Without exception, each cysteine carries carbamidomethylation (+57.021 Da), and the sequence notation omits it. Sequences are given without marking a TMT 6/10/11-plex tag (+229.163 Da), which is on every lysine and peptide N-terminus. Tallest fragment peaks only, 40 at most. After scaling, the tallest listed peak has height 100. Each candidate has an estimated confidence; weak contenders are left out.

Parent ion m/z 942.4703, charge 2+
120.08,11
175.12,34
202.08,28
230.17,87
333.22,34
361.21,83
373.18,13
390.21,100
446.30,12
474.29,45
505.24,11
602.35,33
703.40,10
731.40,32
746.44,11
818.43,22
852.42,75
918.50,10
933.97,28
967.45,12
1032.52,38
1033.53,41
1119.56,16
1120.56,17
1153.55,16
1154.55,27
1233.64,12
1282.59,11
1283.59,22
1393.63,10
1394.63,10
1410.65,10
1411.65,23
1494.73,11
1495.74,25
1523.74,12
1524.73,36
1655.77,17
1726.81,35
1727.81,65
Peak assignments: 390.21 [y3], 230.17 [intact tag], 361.21 [b1], 852.42 [y7], 474.29 [b2], 1033.53 [b7 13C], 1032.52 [b7], 333.22 [a1], 175.12 [y1], 602.35 [b3], 731.40 [b4], 933.97 [parent-NH3++], 818.43 [b5], 1120.56 [b8 13C], 1153.55 [y10], 1119.56 [b8], 373.18 [y3-NH3], 1523.74 [y13], 446.30 [a2], 967.45 [y8], 1282.59 [y11], 120.08 [immonium F], 1494.73 [b11], 505.24 [y4], 1394.63 [y12-NH3 13C], 703.40 [a4], 1393.63 [y12-NH3], 1410.65 [y12]
Rank 1: MLQESVDSLFDNTR
Assignment confidence: confident
Mods: only the fixed ones
Elemental formula: C77[13C]4H131N20[15N]O28S
Theoretical neutral mass: 1882.9298 Da
Measured neutral mass: 1882.926 Da
Order not shown by the fragments: L9-F10, N12-T13

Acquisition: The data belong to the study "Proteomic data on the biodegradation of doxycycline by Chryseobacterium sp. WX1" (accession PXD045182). Origin (species): Chryseobacterium sp. P567. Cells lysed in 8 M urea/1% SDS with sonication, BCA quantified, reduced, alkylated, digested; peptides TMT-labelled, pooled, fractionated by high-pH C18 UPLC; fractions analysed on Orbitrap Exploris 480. Proteins were subjected to digestion with trypsin. Fragmentation was carried out by HCD, with Orbitrap Exploris 480 as the instrument.